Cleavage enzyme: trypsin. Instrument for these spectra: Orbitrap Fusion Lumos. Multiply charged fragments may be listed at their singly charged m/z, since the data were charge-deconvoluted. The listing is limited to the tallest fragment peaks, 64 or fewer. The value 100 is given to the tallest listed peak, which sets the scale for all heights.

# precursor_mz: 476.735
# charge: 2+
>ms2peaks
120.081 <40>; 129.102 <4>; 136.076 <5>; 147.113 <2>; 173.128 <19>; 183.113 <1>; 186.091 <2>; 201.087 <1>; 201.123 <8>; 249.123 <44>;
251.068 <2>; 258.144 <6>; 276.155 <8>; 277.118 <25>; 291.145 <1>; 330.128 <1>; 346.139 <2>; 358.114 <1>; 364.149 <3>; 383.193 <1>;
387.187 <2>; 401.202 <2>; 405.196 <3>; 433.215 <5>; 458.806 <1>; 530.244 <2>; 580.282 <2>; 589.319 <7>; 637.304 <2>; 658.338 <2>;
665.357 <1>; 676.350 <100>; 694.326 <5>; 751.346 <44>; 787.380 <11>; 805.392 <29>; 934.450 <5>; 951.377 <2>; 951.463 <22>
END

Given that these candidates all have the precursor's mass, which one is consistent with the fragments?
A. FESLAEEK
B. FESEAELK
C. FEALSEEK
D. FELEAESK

FESLAEEK (A). Matched b and y ions by option: 8 for A, 6 for B, 6 for C and 4 for D.

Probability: 99%
Labelled peaks: 120.081 imm F; 129.102 y1-H2O; 147.113 y1; 173.128 internal SL-CO; 183.113 internal SL-H2O; 201.087 internal AE; 201.123 internal SL; 249.123 a2; 258.144 y2-H2O; 276.155 y2; 277.118 b2; 330.128 internal AEE; 346.139 b3-H2O; 364.149 b3; 387.187 y3-H2O; 401.202 internal ESLA; 405.196 y3; 589.319 y5; 658.338 y6-H2O; 676.350 y6; 787.380 y7-H2O; 805.392 y7